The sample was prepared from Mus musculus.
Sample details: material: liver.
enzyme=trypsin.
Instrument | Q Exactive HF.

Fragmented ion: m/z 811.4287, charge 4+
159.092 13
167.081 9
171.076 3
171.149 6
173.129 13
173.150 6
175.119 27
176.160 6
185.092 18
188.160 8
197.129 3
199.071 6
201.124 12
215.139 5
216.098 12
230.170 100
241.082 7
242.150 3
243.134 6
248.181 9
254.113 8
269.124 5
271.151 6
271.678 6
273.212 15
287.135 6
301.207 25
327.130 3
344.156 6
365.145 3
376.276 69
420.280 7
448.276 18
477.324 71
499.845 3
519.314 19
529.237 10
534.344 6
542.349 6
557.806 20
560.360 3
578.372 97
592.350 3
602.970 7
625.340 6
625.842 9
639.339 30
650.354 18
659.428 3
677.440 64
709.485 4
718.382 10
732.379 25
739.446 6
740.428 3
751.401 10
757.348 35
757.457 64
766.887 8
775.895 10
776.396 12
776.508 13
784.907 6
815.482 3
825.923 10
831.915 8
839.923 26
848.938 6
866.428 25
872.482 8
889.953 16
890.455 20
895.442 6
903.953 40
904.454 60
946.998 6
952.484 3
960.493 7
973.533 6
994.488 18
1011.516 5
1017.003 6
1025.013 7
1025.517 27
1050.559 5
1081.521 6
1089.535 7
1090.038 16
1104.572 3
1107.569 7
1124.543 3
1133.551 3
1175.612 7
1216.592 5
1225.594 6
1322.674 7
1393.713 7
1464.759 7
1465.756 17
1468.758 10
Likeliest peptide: NREELDK[TMT6plex]YWSQQIEESTTVVTTK[TMT6plex], 99%
Molecular formula: C136[13C]8H230N34[15N]2O48
Theoretical neutral mass: 3241.6872 Da
Precursor mass error: -0.5 ppm
Matched intensity: 57%
Cleavages seen: 17 of 22
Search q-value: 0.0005
Neutral mass: 3241.686 Da
Peak annotations:
376.276 y1
477.324 y2
578.372 y3
677.440 y4
776.508 y5
271.151 b2
529.237 b4
757.348 b6
557.806 b7++
639.339 b8++
732.379 b9++
775.895 b10++
839.923 b11++
903.953 b12++
602.970 b12+++
960.493 b13++
1025.013 b14++
1089.535 b15++
560.360 y3-H2O
659.428 y4-H2O
766.887 b10-H2O++
895.442 b12-NH3++
1124.543 b16-NH3++
1225.594 b18-NH3++
173.129 TV-CO internal
201.124 TV internal
215.139 EL-CO internal
216.098 SQ internal
242.150 QI internal
243.134 EL internal
344.156 SQQ internal
159.092 immonium W
230.170 whole tag
776.396 b10++ isotope
904.454 b12++ isotope
1090.038 b15++ isotope